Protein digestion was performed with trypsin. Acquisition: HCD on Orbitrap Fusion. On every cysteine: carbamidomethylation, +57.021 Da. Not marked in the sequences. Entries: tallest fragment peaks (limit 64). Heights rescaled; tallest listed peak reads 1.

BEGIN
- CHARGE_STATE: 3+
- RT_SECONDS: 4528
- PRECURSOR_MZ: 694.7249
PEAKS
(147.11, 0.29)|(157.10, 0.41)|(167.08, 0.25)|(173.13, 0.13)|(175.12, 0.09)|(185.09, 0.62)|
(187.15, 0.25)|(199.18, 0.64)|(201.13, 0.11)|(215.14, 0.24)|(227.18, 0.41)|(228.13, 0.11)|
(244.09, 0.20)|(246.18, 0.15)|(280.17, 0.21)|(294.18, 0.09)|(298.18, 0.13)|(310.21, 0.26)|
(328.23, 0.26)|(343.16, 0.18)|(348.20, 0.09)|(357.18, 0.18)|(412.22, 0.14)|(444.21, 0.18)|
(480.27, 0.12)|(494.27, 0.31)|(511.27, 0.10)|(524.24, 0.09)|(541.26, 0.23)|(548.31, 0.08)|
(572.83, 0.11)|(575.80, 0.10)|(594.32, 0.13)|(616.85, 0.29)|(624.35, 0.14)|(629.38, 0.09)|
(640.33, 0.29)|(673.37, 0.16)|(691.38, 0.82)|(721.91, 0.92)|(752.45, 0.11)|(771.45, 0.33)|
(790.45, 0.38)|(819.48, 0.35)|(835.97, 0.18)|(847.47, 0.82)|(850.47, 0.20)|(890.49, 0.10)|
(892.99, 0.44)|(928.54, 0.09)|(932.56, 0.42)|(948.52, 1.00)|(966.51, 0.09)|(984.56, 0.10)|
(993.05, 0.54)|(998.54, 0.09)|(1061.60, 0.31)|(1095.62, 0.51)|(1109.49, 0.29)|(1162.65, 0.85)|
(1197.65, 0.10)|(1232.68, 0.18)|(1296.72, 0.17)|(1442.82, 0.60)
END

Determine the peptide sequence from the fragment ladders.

Taking the precursor at m/z 694.7249 with its charge of 3+, we get a neutral mass of 2081.153 Da.

In the y series, reading runs from the C-terminus and begins at water plus a proton (19.018):
y1 147.11: +128.09 = K
y2 246.18: +99.07 = V
y? 594.32: +348.14 = residues left unassigned
y? 691.38: +97.06 = P
y? 819.48: +128.10 = K
y? 932.56: +113.08 = L/I
y? 1095.62: +163.06 = Y
y? 1232.68: +137.06 = H
y? 1442.82: +210.14 = a gap (could be L/I + P, in either order)
Whole peptide (MH+) minus the last y ion: 639.34 = residues left unassigned

Stepping through the b ions from the N-terminus, beginning from a proton (1.007):
b2 185.09: +184.08 = a gap (could be P + S, in either order)
b3 298.18: +113.09 = L/I
b4 412.22: +114.04 = N
b5 541.26: +129.04 = E
b6 640.33: +99.07 = V
b8 850.47: +210.14 = a gap (could be L/I + P, in either order)

The steps fix (184.08 Da)LNEV(210.14 Da)HYLKP(348.14 Da)VK, where a mass stands for residues that they leave open. Read L as L or I.

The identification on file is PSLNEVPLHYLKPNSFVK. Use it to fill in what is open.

184.08: PS, 184.085 by calculation
210.14: PL, 210.137 by calculation
348.14: NSF, 348.143 by calculation
Total: 2081.131 Da calculated, 2081.153 Da from the precursor.

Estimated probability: 0.99
Labelled peaks: 147.11: y1+ +K | 246.18: y2+ +V | 594.32: y5+ +NSF | 691.38: y6+ +P | 819.48: y7+ +K | 932.56: y8+ +L | 1095.62: y9+ +Y | 548.31: y9++ | 1232.68: y10+ +H | 616.85: y10++ | 1442.82: y12+ +PL | 721.91: y12++ | 771.45: y13++ +V | 835.97: y14++ +E | 892.99: y15++ +N | 993.05: y17++ +SL | 185.09: b2+ +PS | 298.18: b3+ +L | 412.22: b4+ +N | 541.26: b5+ +E | 640.33: b6+ +V | 850.47: b8+ +PL | 494.27: b9++ +H | 575.80: b10++ +Y | 167.08: b2-H2O+ | 280.17: b3-H2O+ | 524.24: b5-NH3+ | 157.10: a2+ | 173.13: SL-CO internal | 201.13: SL internal | 228.13: LN internal | 244.09: NE internal | 310.21: VPL internal | 343.16: NEV internal | 348.20: PLH internal | 357.18: LNE internal | 444.21: SLNE internal | 511.27: PLHY internal | 624.35: PLHYL internal | 752.45: PLHYLK internal